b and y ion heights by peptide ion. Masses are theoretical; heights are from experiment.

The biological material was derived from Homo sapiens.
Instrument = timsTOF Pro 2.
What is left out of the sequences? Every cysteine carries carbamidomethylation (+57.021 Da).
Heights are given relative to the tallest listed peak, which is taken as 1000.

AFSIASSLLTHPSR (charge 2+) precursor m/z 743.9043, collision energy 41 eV
BEGIN PEAKS
306.145[1000] "b3"
359.204[547] "y3"
490.266[560] "b5"
496.263[747] "y4"
597.310[487] "y5"
710.394[593] "y6"
823.478[586] "y7"
910.510[600] "y8"
997.543[387] "y9"
1068.580[646] "y10"
1181.664[267] "y11"
1268.696[567] "y12"
END PEAKS

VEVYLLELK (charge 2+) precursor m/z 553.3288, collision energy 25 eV
BEGIN PEAKS
229.118[815] "b2"
502.324[687] "y4"
604.334[415] "b5"
615.408[991] "y5"
778.471[438] "y6"
877.539[1000] "y7"
1006.582[442] "y8"
END PEAKS

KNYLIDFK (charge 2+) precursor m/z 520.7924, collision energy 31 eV
BEGIN PEAKS
294.181[688] "y2"
406.208[286] "b3"
409.208[893] "y3"
519.293[866] "b4"
635.376[1000] "y5"
747.404[750] "b6"
798.440[473] "y6"
912.483[634] "y7"
END PEAKS

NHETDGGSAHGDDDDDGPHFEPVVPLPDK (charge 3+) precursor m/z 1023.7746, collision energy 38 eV
BEGIN PEAKS
359.193[1000] "y3"
654.248[657] "b6"
716.385[769] "y13^2"
773.899[580] "y14^2"
864.519[314] "y8"
888.926[527] "y16^2"
1356.066[609] "b26^2"
END PEAKS

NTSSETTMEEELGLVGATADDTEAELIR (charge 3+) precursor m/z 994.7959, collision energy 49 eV
BEGIN PEAKS
519.205[705] "b5"
601.367[434] "y5"
620.252[553] "b6"
721.300[610] "b7"
730.409[377] "y6"
831.457[572] "y7"
852.340[226] "b8"
946.484[497] "y8"
981.383[340] "b9"
1061.511[792] "y9"
1110.426[591] "b10"
1132.548[528] "y10"
1233.596[1000] "y11"
1239.468[358] "b11"
1304.633[453] "y12"
1352.552[352] "b12"
1361.654[560] "y13"
1409.574[57] "b13"
1460.723[226] "y14"
END PEAKS

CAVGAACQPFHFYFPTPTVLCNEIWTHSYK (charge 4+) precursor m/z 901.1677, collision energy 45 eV
BEGIN PEAKS
199.108[257] "y3^2"
232.075[276] "b2"
310.176[292] "y2"
331.143[797] "b3"
388.165[454] "b4"
397.208[645] "y3"
411.201[454] "y6^2"
459.202[289] "b5"
467.743[495] "y7^2"
530.239[324] "b6"
534.267[476] "y4"
589.285[546] "y9^2"
635.315[559] "y5"
669.301[321] "y10^2"
690.270[244] "b7"
725.843[438] "y11^2"
755.324[222] "b13^2"
775.377[514] "y12^2"
818.328[181] "b8"
821.394[1000] "y6"
828.858[257] "b14^2"
874.427[587] "y14^2"
924.951[340] "y15^2"
927.908[305] "b16^2"
934.478[321] "y7"
973.477[403] "y16^2"
976.435[79] "b17^2"
1026.958[451] "b18^2"
1047.012[260] "y17^2"
1063.521[165] "y8"
1076.493[273] "b19^2"
1128.543[273] "y18^2"
1177.564[346] "y9"
1199.508[159] "b11"
1202.078[260] "y19^2"
1337.594[229] "y10"
1450.678[333] "y11"
1509.640[108] "b13"
1572.231[292] "y25^2"
1646.744[244] "b28^2"
1650.794[156] "y13"
1656.709[286] "b14"
END PEAKS

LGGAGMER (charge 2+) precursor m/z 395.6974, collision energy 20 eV
BEGIN PEAKS
299.171[826] "b4"
435.202[355] "y3"
492.223[349] "y4"
563.261[323] "y5"
620.282[654] "y6"
677.304[1000] "y7"
END PEAKS

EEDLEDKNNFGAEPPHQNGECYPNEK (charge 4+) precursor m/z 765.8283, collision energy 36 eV
BEGIN PEAKS
244.129[481] "y4^2"
374.119[245] "b3"
470.197[398] "y7^2"
487.251[662] "y4"
544.231[644] "b9^2"
616.246[629] "b5"
617.765[444] "b10^2"
650.314[491] "y5"
688.288[97] "y11^2"
731.273[245] "b6"
785.341[1000] "y13^2"
810.345[338] "y6"
849.862[366] "y14^2"
859.368[718] "b7"
885.381[611] "y15^2"
913.892[509] "y16^2"
939.388[486] "y7"
987.426[514] "y17^2"
1032.948[255] "b18^2"
1101.469[403] "y19^2"
1165.516[685] "y20^2"
END PEAKS

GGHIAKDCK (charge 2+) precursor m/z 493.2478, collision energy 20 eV
BEGIN PEAKS
252.109[1000] "b3"
307.143[681] "y2"
365.193[675] "b4"
422.170[519] "y3"
436.230[754] "b5"
621.302[754] "y5"
679.352[618] "b7"
734.387[696] "y6"
END PEAKS

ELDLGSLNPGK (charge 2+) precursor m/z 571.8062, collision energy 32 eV
BEGIN PEAKS
301.187[1000] "y3"
415.230[352] "y4"
615.346[376] "y6"
672.367[951] "y7"
728.383[401] "b7"
785.452[648] "y8"
900.479[593] "y9"
END PEAKS

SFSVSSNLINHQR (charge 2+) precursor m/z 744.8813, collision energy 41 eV
BEGIN PEAKS
235.108[916] "b2"
303.178[535] "y2"
440.236[542] "y3"
508.240[831] "b5"
554.279[641] "y4"
667.363[1000] "y5"
780.448[641] "y6"
822.399[789] "b8"
894.490[768] "y7"
981.522[63] "y8"
1068.554[852] "y9"
1167.623[408] "y10"
1254.655[718] "y11"
END PEAKS